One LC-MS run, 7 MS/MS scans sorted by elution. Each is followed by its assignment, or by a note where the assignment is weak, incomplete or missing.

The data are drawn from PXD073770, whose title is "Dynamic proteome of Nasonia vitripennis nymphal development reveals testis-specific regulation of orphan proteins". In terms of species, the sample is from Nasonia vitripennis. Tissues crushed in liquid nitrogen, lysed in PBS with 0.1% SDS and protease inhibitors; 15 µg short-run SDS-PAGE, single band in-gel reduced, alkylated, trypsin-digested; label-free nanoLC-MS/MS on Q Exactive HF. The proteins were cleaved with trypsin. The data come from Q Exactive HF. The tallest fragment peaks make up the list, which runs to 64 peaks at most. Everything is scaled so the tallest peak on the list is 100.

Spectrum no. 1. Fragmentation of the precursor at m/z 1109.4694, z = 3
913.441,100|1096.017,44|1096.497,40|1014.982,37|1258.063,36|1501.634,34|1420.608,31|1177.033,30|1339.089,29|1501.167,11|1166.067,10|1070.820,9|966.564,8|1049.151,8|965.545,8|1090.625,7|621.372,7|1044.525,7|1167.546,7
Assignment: not identified
Observed mass: 3325.386 Da

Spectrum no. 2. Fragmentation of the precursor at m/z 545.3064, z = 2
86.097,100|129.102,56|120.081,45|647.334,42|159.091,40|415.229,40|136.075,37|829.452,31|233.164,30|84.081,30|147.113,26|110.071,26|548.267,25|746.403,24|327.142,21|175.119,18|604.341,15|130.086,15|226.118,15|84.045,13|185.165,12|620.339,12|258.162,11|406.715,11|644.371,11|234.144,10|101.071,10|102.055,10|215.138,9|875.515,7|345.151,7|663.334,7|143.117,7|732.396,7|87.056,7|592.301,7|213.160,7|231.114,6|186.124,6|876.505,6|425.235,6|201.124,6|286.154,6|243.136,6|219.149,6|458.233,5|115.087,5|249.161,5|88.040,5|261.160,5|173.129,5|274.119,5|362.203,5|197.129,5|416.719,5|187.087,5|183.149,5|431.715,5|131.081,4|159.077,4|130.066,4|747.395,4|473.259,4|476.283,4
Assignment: FIPQQSTLR
How sure: 0.85
Chemical formula: C49H80N14O14
Bonds covered: 5 of 8
Species: Nasonia vitripennis
Observed mass: 1088.598 Da
Annotated peaks:
- imm L/I, 86.10
- imm F, 120.08
- y7++, 415.23
- y7, 829.45
- a2, 233.16
- y1, 175.12
- y5, 604.34
- imm Q-NH3, 84.05
- y7-NH3++, 406.72
- imm Q, 101.07
- y6, 732.40
- b2, 261.16
- y4, 476.28
Another precursor seems to contribute: ASWVVGEQSK/2 at m/z 545.78, with y1 147.11, b2 159.08, y2 234.14, y3 362.20, y5 548.27, y6 647.33, y7 746.40

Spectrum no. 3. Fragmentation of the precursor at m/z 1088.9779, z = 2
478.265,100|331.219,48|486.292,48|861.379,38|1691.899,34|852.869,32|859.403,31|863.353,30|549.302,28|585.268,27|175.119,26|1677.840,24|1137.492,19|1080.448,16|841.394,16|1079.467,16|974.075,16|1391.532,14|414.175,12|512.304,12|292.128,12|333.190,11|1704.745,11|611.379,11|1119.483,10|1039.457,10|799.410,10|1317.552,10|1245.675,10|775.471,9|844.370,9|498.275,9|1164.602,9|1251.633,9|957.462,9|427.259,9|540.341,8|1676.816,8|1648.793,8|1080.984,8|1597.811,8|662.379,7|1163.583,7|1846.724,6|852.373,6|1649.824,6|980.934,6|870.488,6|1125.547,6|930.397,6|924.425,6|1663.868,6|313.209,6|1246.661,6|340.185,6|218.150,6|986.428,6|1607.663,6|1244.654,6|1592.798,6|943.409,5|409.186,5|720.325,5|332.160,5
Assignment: unknown
Observed mass: 2175.941 Da
A peptide near this m/z would explain some peaks: FGSYPPFQDYDSYYDRR/2 at m/z 1088.48, with y1 175.12, b3 292.13, y2 331.22, y6 859.40, b8 924.43, b9 1039.46, y8 1137.49

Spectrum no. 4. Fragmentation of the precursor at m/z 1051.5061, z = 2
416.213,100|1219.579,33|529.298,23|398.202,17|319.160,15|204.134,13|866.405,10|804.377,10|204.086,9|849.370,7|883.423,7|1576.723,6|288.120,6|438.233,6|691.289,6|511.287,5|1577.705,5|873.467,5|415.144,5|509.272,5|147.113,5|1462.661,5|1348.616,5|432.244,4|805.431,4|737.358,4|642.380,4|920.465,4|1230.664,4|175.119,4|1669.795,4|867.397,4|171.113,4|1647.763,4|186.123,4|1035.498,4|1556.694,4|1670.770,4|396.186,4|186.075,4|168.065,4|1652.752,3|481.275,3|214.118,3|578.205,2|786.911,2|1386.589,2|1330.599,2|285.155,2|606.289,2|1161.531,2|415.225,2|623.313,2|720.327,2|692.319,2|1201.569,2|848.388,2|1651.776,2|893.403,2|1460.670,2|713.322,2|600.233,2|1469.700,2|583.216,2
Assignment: none found
Observed mass: 2100.998 Da

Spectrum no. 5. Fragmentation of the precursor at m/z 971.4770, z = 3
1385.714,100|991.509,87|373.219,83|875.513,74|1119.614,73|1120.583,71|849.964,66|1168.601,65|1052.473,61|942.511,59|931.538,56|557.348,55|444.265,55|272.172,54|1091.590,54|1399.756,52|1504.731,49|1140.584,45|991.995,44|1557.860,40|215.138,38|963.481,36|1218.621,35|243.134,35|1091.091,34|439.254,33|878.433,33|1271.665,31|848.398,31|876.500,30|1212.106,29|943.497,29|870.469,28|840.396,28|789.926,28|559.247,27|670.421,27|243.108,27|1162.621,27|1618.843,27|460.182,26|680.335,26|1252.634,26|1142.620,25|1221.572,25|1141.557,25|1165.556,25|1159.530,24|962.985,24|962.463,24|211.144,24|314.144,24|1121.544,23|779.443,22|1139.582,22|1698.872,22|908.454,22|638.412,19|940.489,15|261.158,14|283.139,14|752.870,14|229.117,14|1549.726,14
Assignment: no reliable match
Observed mass: 2911.409 Da

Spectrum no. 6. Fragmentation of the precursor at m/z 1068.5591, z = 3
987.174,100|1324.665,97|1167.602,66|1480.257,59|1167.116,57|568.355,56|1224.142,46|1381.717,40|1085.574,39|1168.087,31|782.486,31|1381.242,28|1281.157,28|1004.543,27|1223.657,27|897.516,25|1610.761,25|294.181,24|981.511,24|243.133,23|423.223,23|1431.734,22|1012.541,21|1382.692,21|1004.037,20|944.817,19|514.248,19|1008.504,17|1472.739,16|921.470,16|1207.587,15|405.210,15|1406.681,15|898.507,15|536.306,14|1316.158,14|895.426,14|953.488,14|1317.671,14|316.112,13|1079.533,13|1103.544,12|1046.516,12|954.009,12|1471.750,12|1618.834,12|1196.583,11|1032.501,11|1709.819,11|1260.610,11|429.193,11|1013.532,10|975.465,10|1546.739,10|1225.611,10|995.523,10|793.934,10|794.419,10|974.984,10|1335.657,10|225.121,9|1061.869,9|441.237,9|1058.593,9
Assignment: unassigned
Observed mass: 3202.655 Da
A peptide near this m/z would explain some peaks: ELPTISDLYYTYRPINHLDDTIPPARK/3 at m/z 1067.89, with b2 243.13, b4 441.24, y5 568.36, y7 782.49, y8 897.52, y9 1012.54

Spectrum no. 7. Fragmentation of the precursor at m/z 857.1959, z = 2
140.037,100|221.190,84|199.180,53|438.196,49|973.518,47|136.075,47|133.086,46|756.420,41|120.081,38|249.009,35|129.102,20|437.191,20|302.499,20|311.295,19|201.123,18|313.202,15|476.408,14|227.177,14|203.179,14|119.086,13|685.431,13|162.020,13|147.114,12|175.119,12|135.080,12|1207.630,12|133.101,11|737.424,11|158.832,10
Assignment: not identified
Observed mass: 1712.377 Da